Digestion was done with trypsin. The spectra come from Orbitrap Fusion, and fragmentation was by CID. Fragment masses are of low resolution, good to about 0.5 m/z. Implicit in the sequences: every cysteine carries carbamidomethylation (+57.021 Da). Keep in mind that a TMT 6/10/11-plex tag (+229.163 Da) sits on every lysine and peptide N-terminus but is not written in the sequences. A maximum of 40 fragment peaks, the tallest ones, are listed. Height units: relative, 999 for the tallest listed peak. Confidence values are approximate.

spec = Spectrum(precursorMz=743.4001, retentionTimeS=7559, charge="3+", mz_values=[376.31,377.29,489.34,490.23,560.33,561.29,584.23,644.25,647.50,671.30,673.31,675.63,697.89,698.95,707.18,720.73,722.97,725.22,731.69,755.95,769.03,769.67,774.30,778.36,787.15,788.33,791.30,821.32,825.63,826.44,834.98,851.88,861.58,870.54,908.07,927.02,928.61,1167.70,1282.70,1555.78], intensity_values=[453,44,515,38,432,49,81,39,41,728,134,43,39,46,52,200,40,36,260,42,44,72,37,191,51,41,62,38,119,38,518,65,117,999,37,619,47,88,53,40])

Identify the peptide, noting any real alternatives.
VFEGYDQVDGTDIAIK
Est. probability: 99%

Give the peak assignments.
870.54 → b14++
927.02 → b15++
834.98 → b13++
489.34 → y2+
376.31 → y1+
560.33 → y3+
720.73 → b11++
778.36 → b12++
673.31 → y4+
825.63 → b5+
861.58 → b14-H2O++
1167.70 → b8+
584.23 → b8++
1282.70 → b9+
561.29 → y3+ iso1
928.61 → y7-H2O+
377.29 → y1+ iso1
1555.78 → b12+
644.25 → b4-H2O+
826.44 → b5+ iso1
490.23 → y2+ iso1

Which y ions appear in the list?
y1, y2, y3 and y4.

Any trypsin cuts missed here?
No, none.